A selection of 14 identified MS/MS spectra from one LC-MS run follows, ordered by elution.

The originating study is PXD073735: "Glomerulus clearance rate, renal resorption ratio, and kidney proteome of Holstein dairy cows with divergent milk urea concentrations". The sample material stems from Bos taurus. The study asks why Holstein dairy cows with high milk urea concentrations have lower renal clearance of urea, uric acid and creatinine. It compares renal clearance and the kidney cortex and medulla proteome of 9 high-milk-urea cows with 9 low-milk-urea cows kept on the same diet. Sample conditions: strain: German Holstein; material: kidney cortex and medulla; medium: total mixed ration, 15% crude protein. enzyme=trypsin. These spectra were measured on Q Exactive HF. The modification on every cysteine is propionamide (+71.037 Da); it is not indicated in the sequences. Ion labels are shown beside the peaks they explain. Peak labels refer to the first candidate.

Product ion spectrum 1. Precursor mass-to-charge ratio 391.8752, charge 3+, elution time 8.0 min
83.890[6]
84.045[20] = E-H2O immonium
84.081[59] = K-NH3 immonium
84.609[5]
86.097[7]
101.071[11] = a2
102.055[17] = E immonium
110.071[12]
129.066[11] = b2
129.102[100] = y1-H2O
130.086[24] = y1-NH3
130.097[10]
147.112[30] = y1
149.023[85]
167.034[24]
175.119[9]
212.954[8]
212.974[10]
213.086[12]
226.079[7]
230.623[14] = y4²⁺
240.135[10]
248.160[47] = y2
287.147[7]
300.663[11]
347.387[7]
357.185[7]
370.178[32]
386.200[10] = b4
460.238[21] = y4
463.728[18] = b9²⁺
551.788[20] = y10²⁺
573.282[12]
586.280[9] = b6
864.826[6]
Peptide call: AGEKAEKPDTK, probability 99%
Chemical formula: C49H84N14O19
Bonds covered: 7 of 10
Order not fixed by the main ion series: E3-K4, A5-E6, P8-D9

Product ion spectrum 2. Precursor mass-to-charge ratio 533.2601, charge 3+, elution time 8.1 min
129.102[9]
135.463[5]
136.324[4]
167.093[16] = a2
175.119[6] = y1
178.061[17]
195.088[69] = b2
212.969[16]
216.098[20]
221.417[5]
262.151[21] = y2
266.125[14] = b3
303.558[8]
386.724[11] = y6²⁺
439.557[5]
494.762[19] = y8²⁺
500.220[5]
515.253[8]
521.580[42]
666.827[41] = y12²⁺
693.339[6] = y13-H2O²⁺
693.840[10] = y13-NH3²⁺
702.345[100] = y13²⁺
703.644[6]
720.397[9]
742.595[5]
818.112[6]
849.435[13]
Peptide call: GHAGATDSEKRPESR, probability 90%
Chemical formula: C63H104N24O25
Bonds covered: 6 of 14
Order not fixed by the main ion series: G1-H2, G4-D7, S8-E9, K10-E13

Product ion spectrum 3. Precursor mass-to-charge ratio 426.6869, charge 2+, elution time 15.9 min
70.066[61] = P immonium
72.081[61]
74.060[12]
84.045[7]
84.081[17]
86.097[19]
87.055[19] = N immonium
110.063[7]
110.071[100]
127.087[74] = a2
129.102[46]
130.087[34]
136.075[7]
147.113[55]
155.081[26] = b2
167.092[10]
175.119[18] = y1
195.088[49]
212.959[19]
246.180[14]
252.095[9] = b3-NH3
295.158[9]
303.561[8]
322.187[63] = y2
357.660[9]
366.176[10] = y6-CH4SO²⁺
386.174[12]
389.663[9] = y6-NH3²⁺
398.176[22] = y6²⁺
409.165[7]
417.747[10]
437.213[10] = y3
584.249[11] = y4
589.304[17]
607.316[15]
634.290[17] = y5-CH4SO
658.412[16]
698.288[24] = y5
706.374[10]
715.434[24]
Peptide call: GPNM(ox)DFR, probability 99%
Chemical formula: C35H53N11O12S
Bonds covered: 6 of 6
Order not fixed by the main ion series: none

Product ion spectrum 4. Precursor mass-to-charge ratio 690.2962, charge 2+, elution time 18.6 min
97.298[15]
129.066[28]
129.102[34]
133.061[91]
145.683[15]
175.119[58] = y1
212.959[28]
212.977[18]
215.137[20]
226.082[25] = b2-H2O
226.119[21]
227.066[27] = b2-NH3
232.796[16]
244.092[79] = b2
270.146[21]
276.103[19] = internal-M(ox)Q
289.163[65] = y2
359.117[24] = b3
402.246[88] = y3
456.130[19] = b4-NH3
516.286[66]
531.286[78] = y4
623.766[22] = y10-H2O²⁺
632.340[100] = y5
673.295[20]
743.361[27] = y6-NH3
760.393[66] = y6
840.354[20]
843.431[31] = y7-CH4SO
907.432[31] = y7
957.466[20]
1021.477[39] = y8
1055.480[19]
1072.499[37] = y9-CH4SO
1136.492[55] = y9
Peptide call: DQDNM(ox)QTELNR, probability 99%
Chemical formula: C52H86N18O24S
Bonds covered: 9 of 10
Order not fixed by the main ion series: D1-Q2

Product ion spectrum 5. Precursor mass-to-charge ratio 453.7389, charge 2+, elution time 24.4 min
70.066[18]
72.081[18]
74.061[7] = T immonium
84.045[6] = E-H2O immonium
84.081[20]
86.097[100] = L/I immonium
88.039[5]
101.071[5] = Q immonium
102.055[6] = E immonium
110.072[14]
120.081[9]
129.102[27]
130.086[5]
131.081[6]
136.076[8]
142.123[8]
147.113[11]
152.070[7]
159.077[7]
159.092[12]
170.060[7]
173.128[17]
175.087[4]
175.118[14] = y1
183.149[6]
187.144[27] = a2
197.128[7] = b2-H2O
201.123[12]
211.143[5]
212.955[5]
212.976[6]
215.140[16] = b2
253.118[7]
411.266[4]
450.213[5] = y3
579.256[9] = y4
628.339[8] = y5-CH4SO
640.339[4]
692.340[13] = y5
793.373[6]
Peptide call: LTLEM(ox)QR, probability 99%
Chemical formula: C37H67N11O13S
Bonds covered: 4 of 6
Order not fixed by the main ion series: L1-T2, M5-Q6

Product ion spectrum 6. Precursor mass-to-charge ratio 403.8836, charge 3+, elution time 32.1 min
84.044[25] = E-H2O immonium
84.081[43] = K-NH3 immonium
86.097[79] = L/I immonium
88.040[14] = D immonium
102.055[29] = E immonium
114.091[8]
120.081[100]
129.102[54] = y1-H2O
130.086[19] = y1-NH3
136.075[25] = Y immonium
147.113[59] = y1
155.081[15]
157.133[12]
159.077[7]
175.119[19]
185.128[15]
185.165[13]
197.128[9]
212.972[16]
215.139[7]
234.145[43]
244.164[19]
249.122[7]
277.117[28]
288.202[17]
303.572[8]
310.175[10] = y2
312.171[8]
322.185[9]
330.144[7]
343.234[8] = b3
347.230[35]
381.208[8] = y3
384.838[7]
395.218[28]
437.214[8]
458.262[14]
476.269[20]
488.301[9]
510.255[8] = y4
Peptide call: KLTLDEEAYK, probability 99%
Chemical formula: C54H88N12O19
Bonds covered: 5 of 9
Order not fixed by the main ion series: K1-T3, L4-E6

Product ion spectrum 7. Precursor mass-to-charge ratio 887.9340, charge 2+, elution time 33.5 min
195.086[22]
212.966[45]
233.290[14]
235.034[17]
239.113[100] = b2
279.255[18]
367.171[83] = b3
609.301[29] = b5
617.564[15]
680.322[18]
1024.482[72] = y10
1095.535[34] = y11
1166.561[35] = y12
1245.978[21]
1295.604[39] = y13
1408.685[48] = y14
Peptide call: THQIEAAPTSSSVDGFK, probability 90%
Chemical formula: C76H119N21O28
Bonds covered: 6 of 16
Order not fixed by the main ion series: T1-H2, P8-K17

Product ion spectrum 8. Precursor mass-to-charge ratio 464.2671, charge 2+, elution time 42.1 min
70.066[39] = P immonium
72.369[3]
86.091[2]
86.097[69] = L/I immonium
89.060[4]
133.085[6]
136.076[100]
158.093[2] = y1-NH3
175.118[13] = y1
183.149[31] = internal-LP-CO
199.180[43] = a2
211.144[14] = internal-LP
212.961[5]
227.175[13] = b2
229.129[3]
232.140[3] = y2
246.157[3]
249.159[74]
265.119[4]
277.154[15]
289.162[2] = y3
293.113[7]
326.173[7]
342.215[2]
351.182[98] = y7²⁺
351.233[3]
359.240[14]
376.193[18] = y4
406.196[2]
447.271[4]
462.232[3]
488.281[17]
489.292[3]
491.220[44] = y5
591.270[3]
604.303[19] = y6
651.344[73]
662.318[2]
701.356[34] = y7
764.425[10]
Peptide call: LLPLDSGGR, probability 99%
Chemical formula: C40H70N12O13
Bonds covered: 7 of 8
Order not fixed by the main ion series: none
Further peaks fit a co-eluting peptide: YLYEIAR (2+, m/z 464.25): y2 246.16, b2 277.15, y3 359.24, y4 488.28, y5 651.34, y6 764.43

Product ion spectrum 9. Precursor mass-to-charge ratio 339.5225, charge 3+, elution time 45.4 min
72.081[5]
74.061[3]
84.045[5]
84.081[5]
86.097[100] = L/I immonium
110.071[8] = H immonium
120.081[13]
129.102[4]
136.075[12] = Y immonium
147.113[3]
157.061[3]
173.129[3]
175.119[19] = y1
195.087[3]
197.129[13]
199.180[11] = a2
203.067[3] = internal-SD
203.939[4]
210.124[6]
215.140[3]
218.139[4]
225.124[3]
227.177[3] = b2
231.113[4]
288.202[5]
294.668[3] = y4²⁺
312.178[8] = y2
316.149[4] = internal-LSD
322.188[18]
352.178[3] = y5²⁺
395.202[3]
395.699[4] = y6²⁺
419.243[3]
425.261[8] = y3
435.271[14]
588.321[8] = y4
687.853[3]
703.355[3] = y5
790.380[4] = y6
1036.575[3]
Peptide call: LLSDYLHR, probability 99%
Chemical formula: C46H73N13O13
Bonds covered: 6 of 7
Order not fixed by the main ion series: none

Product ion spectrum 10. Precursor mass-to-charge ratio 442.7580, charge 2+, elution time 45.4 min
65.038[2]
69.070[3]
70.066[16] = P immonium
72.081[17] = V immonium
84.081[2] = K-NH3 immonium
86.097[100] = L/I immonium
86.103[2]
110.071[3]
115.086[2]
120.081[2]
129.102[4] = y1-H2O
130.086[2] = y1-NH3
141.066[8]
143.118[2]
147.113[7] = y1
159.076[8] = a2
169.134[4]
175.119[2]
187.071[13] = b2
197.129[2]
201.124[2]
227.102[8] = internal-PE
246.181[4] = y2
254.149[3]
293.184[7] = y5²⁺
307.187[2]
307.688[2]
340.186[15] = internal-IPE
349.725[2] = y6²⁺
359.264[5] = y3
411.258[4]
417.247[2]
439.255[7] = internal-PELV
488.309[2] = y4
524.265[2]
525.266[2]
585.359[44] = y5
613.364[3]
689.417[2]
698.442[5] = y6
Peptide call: ADIPELVK, probability 99%
Chemical formula: C40H69N9O13
Bonds covered: 6 of 7
Order not fixed by the main ion series: A1-D2

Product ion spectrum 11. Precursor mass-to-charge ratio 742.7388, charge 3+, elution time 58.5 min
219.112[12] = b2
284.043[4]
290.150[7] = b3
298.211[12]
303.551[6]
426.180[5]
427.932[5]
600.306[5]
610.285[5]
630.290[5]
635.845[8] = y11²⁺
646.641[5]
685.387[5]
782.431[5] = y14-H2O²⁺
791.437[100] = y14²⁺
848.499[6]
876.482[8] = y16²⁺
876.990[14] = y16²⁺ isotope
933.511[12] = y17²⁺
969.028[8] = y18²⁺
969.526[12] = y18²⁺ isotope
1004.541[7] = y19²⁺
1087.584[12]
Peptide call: FAAANGIPTIPGQQLVTERSR, probability 90%
Chemical formula: C97H160N30O30
Bonds covered: 6 of 20
Order not fixed by the main ion series: F1-A2, G6-I7, P8-I10, P11-R21

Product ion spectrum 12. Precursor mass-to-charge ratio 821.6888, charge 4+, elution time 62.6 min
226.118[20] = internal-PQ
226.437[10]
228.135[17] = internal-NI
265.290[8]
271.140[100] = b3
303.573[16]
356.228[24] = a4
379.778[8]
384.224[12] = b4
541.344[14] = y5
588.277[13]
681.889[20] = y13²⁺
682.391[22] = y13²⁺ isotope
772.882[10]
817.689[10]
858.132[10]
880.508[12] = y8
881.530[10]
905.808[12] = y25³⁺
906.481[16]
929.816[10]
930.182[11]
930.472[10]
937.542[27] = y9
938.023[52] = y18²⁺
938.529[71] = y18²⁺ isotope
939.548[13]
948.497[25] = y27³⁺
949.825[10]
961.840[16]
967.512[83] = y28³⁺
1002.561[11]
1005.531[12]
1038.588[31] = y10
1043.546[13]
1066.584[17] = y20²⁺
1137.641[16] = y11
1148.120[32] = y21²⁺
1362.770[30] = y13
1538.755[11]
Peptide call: GVNIGGAGSYIYEKPSAEKPQVTGPIEVPVAR, probability 90%
Chemical formula: C147H235N39O46
Bonds covered: 13 of 31
Order not fixed by the main ion series: G1-N3, G6-A7, G8-I11, E13-K14, P15-K19, P20-Q21, P25-E27, V28-R32

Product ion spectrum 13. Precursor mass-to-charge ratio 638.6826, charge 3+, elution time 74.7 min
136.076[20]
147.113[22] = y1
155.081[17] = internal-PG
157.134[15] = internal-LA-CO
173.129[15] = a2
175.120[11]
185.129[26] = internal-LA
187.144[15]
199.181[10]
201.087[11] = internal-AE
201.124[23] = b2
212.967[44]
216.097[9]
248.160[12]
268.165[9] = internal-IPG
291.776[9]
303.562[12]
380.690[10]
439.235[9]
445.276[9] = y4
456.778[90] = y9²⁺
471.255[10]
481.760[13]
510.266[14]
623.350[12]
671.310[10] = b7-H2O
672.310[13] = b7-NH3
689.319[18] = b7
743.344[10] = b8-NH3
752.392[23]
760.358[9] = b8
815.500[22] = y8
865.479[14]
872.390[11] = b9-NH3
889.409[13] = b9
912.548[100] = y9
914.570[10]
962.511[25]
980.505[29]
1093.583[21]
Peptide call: SIM(ox)NGGLAEIPGLSINLAK, probability 90%
Chemical formula: C83H144N22O27S
Bonds covered: 8 of 18
Order not fixed by the main ion series: S1-I2, M3-L7, G12-I15, N16-A18

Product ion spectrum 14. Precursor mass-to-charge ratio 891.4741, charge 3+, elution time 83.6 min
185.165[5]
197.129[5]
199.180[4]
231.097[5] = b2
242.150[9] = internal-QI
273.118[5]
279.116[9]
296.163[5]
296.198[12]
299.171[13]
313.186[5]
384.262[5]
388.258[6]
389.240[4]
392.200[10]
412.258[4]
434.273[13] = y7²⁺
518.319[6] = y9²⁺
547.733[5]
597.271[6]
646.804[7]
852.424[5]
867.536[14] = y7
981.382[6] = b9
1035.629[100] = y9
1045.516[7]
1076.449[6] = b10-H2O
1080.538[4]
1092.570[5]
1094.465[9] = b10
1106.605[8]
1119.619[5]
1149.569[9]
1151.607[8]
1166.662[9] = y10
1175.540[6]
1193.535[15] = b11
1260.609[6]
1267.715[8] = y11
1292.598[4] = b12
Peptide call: ETGSSEQFDIVVLTMPAPQILQLR, probability 90%
Chemical formula: C118H194N30O38S
Bonds covered: 9 of 23
Order not fixed by the main ion series: E1-T2, G3-D9, P16-A17, P18-R24